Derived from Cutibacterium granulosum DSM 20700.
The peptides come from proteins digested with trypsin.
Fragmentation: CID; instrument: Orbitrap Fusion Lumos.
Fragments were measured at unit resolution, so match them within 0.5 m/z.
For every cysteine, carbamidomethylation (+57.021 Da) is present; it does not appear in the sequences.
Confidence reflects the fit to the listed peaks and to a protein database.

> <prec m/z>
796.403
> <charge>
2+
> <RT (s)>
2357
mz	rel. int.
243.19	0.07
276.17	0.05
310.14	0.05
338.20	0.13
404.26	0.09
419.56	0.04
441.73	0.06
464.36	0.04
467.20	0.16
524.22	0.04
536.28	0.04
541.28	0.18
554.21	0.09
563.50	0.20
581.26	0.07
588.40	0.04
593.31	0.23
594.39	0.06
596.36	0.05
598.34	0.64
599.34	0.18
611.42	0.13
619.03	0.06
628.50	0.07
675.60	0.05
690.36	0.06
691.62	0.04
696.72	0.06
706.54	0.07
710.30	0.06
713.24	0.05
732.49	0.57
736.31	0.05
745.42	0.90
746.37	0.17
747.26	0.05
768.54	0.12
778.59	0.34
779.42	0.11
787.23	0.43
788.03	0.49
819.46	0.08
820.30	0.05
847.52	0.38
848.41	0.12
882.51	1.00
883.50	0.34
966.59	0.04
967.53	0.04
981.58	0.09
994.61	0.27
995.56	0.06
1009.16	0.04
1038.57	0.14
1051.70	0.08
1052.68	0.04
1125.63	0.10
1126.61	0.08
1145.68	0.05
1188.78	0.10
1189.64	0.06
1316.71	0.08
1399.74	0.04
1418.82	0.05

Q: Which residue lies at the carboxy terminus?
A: R, arginine.

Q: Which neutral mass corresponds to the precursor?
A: The expression (m/z − 1.00728) × 2 evaluates to 1590.791 Da.

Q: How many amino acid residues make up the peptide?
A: 14 residues.

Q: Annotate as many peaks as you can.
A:
276.17 y2 +TR
404.26 y3 +Q
541.28 y4 +H
598.34 y5 +G
745.42 y6 +F
882.51 y7 +H
441.73 y7^2
981.58 y8 +V
1038.57 y9 +G
1125.63 y10 +S
563.50 y10^2
338.20 b3 +[Gln->pyro-Glu]-QLL
467.20 b4 +E
554.21 b5 +S
611.42 b6 +G
710.30 b7 +V
847.52 b8 +H
994.61 b9 +F
1051.70 b10 +G
1188.78 b11 +H
1316.71 b12 +Q
524.22 y4-NH3
581.26 y5-NH3
536.28 b5-H2O
593.31 b6-H2O
1399.74 b13-H2O
310.14 a3
819.46 a8
966.59 a9
787.23 precursor-H2O^2
599.34 y5 iso1
746.37 y6 iso1
848.41 b8 iso1
883.50 y7 iso1
995.56 b9 iso1
1052.68 b10 iso1
1126.61 y10 iso1
1189.64 b11 iso1

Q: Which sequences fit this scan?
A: [Gln->pyro-Glu]-QLLESGVHFGHQTR
Confidence in the match: 0.99
Not ruled out: nothing close

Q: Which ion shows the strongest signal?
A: The peak at m/z 882.51 comes from y7, that is, the last 7 residues (HFGHQTR), charge 1+.

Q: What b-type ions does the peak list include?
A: b3, b4, b5, b6, b7, b8, b9, b10, b11 and b12.

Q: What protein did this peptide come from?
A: Small ribosomal subunit protein uS2 (rpsB, U1FGR2), residues 8 to 21.